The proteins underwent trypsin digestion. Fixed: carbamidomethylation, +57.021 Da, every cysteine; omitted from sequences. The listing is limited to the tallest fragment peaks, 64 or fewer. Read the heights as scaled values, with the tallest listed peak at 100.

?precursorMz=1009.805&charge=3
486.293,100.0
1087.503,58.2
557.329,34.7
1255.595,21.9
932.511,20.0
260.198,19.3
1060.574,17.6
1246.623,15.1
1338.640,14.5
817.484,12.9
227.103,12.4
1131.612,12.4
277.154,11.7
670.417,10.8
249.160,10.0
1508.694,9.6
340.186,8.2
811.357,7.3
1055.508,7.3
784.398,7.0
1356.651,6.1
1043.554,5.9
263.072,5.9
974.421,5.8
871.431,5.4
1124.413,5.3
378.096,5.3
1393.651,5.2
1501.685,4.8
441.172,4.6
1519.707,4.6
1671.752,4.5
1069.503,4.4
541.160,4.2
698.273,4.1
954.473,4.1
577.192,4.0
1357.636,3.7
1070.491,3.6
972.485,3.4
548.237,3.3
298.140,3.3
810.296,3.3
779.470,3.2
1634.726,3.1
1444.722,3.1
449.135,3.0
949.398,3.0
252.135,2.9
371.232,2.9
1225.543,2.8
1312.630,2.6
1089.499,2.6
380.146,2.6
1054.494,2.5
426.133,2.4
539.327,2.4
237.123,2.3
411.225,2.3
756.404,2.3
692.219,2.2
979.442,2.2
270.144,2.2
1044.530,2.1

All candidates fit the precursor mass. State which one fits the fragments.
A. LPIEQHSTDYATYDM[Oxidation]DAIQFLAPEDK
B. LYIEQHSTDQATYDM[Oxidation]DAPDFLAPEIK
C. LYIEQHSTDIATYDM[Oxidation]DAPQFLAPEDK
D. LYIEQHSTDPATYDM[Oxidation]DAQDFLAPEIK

Chosen: D (LYIEQHSTDPATYDM[Oxidation]DAQDFLAPEIK).

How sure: secure
Annotation:
| m/z | ion |
|---|---|
| 227.10 | internal PE |
| 249.16 | a(2) |
| 252.14 | internal PAT-H2O |
| 260.20 | y(2) |
| 263.07 | internal DM[Oxidation] |
| 270.14 | internal PAT |
| 277.15 | b(2) |
| 298.14 | internal APE |
| 340.19 | internal PEI |
| 371.23 | y(3)-H2O |
| 378.10 | internal DM[Oxidation]D |
| 380.15 | internal TYD |
| 411.23 | internal LAPE |
| 426.13 | internal YDM[Oxidation] |
| 441.17 | internal HSTD |
| 449.14 | internal DM[Oxidation]DA |
| 486.29 | y(4) |
| 539.33 | y(5)-H2O |
| 541.16 | internal YDM[Oxidation]D |
| 548.24 | internal PATYD |
| 557.33 | y(5) |
| 670.42 | y(6) |
| 756.40 | a(6) |
| 784.40 | b(6) |
| 817.48 | y(7) |
| 871.43 | b(7) |
| 932.51 | y(8) |
| 954.47 | b(8)-H2O |
| 972.49 | b(8) |
| 1043.55 | y(9)-NH3 |
| 1060.57 | y(9) |
| 1069.50 | b(9)-H2O |
| 1070.49 | b(9)-NH3 |
| 1087.50 | b(9) |
| 1131.61 | y(10) |
| 1246.62 | y(11) |
| 1255.60 | b(11) |
| 1338.64 | b(12)-H2O |
| 1356.65 | b(12) |
| 1393.65 | y(12) |
| 1501.69 | b(13)-H2O |
| 1508.69 | y(13) |
| 1519.71 | b(13) |
| 1634.73 | b(14) |
| 1671.75 | y(14) |